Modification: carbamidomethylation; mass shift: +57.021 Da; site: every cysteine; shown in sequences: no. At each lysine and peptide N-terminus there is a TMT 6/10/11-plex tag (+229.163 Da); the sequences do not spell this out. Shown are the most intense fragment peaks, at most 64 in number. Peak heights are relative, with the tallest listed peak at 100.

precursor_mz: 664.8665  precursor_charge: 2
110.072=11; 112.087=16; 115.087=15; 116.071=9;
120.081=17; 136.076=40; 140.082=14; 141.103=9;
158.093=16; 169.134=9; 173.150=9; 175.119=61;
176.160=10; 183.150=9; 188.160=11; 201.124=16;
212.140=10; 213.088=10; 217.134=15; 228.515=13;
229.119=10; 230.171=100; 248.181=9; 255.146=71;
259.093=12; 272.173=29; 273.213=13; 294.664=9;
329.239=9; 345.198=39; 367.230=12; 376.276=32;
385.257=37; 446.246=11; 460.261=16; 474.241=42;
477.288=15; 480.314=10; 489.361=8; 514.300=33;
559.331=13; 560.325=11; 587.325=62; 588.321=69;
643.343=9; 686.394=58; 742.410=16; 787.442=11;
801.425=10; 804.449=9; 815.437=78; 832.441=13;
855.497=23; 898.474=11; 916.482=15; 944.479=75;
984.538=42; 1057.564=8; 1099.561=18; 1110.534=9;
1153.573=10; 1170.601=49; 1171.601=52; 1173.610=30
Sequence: DELVEELPR 99%
Mods: only the fixed ones; Mass error: -0.1 ppm; Share of listed intensity explained: 59%; Bond coverage: 8 of 8; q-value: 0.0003; Protein match: Multifunctional protein URA2 (URA2, P07259); Measured neutral mass: 1327.718 Da
Peak assignments: R-17 immonium = 112.087 | y1-17 = 158.093 | y1 = 175.119 | VE-28 internal = 201.124 | VE internal = 229.119 | intact tag = 230.171 | y2-17 = 255.146 | EE internal = 259.093 | y2 = 272.173 | b1 = 345.198 | y3 = 385.257 | a2 = 446.246 | b2 = 474.241 | y4 = 514.300 | a3 = 559.331 | b3 = 587.325 | y5 = 643.343 | b4 = 686.394 | y6 = 742.410 | a5 = 787.442 | b5 = 815.437 | y7 = 855.497 | a6 = 916.482 | b6 = 944.479 | y8 = 984.538 | b7 = 1057.564

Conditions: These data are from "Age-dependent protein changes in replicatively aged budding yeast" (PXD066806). The sample analysed here came from Saccharomyces cerevisiae. The study asks which nuclear proteins change in abundance in the earliest stages of replicative aging in budding yeast. Nuclei from young daughter cells (about 0-2 generations) and moderately aged mother cells (about 6-7 generations) from mini-chemostat aging devices were compared by TMT proteomics, with 5 biological replicates per group multiplexed together. Recorded for this sample: strain: BY4743 (diploid); material: isolated nuclei. The digesting enzyme was trypsin. Spectrometer: Q Exactive.